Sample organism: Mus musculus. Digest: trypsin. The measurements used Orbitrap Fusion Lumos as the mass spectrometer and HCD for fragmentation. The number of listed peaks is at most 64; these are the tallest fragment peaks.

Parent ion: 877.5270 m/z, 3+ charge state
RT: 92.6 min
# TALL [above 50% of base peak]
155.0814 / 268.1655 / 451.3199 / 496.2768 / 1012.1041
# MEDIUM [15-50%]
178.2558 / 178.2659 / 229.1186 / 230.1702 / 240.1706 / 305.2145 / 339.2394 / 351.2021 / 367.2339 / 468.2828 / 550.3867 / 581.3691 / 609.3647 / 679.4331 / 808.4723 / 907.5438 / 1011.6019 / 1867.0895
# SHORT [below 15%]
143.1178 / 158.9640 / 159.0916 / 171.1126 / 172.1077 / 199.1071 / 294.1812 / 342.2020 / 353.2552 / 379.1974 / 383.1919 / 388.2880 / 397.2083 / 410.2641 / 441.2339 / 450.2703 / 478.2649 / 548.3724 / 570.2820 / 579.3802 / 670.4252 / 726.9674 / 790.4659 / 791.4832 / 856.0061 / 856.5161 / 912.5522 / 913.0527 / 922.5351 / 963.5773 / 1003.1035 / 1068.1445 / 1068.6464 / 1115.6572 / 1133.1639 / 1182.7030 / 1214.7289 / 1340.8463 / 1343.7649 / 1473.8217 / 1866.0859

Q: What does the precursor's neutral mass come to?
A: 2629.559 Da, which is the difference m/z − 1.00728 multiplied by 3.

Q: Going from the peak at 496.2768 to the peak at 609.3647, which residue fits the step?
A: That is a gap of 113.0879, so it matches leucine or isoleucine (L/I) (residue mass 113.0841).

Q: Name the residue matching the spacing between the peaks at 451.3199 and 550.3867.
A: The gap equals 99.0668 and corresponds to valine (V), which has a residue mass of 99.0684.

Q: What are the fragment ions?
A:
- 451.3199: y1
- 550.3867: y2
- 679.4331: y3
- 808.4723: y4
- 907.5438: y5
- 670.4252: y6^2+
- 726.9674: y7^2+
- 791.4832: y8^2+
- 856.0061: y9^2+
- 912.5522: y10^2+
- 1011.6019: y12^2+
- 1068.1445: y13^2+
- 155.0814: b2
- 268.1655: b3
- 367.2339: b4
- 496.2768: b5
- 609.3647: b6
- 790.4659: y4-H2O
- 478.2649: b5-H2O
- 240.1706: a3
- 339.2394: a4
- 468.2828: a5
- 581.3691: a6
- 143.1178: internal GI-CO
- 171.1126: internal GI
- 199.1071: internal PT
- 229.1186: internal VE
- 342.2020: internal IVE
- 441.2339: internal ELPT
- 305.2145: cleaved tag
- 913.0527: y10^2+ 13C
- 1012.1041: y12^2+ 13C
- 1068.6464: y13^2+ 13C

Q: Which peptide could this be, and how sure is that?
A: PGIVELPTLEELK[TMTpro]VEEVK[TMTpro]
Estimated confidence: secure

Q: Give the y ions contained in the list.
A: y1, y2, y3, y4, y5, y6, y7, y8, y9, y10, y12 and y13.